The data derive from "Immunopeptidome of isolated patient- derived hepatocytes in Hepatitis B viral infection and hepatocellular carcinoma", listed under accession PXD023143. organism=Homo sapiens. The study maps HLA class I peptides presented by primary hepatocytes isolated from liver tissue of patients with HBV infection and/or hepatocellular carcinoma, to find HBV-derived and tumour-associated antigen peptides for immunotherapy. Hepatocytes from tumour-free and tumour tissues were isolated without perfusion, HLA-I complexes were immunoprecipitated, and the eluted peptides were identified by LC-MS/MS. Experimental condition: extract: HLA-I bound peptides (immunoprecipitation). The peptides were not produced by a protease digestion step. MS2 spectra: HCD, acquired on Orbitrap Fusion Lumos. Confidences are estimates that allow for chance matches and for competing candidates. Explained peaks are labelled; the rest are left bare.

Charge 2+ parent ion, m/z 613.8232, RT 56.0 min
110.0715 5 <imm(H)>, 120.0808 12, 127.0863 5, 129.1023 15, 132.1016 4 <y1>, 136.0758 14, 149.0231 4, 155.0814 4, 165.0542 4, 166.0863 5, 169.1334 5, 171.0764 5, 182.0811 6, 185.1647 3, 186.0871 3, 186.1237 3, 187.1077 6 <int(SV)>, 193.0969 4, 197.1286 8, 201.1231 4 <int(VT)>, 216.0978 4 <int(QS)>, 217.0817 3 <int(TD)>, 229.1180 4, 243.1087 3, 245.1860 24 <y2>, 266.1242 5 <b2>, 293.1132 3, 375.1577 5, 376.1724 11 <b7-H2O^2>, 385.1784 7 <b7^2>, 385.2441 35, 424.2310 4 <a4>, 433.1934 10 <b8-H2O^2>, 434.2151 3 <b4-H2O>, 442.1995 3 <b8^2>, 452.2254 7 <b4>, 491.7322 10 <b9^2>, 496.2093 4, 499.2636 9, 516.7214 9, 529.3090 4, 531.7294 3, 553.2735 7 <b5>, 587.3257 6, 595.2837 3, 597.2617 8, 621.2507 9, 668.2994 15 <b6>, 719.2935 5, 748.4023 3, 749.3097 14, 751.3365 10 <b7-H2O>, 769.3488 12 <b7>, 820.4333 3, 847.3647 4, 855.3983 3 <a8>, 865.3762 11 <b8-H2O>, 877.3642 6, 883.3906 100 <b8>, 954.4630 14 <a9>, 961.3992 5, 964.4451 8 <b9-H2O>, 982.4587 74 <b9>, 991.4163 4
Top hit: HQSVTDTNVIL, 99%
Modified residues: none | Molecular formula: C52H87N15O19 | Precursor mass error: +1.3 ppm | Intensity explained: 59% | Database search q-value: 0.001 | Protein: Keratin, type II cytoskeletal 2 epidermal (KRT2, P35908) | Position in protein: 325-335 | Measured neutral mass: 1225.632 Da